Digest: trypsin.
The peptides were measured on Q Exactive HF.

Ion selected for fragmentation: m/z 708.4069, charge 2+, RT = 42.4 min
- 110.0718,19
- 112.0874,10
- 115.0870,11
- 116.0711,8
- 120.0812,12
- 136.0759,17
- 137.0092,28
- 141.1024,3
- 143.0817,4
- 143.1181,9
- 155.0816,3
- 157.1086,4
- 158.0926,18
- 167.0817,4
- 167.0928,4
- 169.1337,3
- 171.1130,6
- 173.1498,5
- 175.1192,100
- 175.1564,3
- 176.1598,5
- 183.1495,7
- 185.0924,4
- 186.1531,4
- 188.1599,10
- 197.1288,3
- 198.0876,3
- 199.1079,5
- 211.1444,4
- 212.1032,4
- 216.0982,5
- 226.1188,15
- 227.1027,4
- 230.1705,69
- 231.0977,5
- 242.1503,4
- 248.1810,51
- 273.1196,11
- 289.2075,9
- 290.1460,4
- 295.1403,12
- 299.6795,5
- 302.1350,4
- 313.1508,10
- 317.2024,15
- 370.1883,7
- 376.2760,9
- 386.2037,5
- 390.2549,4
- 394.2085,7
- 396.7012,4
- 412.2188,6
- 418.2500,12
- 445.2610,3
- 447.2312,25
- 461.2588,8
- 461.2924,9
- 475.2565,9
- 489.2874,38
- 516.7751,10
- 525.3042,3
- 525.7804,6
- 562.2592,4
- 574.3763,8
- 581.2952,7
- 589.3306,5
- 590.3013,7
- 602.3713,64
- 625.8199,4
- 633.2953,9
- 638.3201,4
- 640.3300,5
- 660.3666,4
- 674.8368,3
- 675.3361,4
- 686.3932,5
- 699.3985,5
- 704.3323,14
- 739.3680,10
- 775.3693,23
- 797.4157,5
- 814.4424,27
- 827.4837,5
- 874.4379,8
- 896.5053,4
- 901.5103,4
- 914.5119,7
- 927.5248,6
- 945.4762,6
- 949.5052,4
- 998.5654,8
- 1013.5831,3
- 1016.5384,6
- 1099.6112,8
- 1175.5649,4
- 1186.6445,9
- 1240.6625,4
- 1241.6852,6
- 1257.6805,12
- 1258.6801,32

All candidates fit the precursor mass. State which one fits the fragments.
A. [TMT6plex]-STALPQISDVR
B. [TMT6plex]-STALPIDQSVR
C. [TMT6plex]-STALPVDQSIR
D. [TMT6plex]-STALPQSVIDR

Candidate D. b and y ions that find a matching peak: 12 for A, 10 for B, 10 for C and 15 for D.

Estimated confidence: 99%
Ions assigned: 175.1192 [y1]; 230.1705 [cleaved tag]; 602.3713 [b4]; 489.2874 [b3]; 814.4424 [y7]; 158.0926 [y1-NH3]; 317.2024 [b1]; 295.1403 [int(PQS-H2O)]; 418.2500 [b2]; 273.1196 [y2-NH3]; 313.1508 [int(PQS)]; 112.0874 [imm. R-NH3]; 461.2924 [a3]; 289.2075 [a1]; 1099.6112 [y10]; 574.3763 [a4]; 998.5654 [y9]; 914.5119 [b7]; 1241.6852 [b10]; 412.2188 [int(PQSV)]; 927.5248 [y8]; 640.3300 [int(PQSVID)]; 699.3985 [precursor-H2O++]; 589.3306 [y5]; 386.2037 [y3-NH3]; 797.4157 [y7-NH3]; 827.4837 [b6]; 390.2549 [a2]; 896.5053 [b7-H2O]; 290.1460 [y2]; 157.1086 [y1-H2O]; 1013.5831 [b8]; 525.3042 [int(PQSVI)]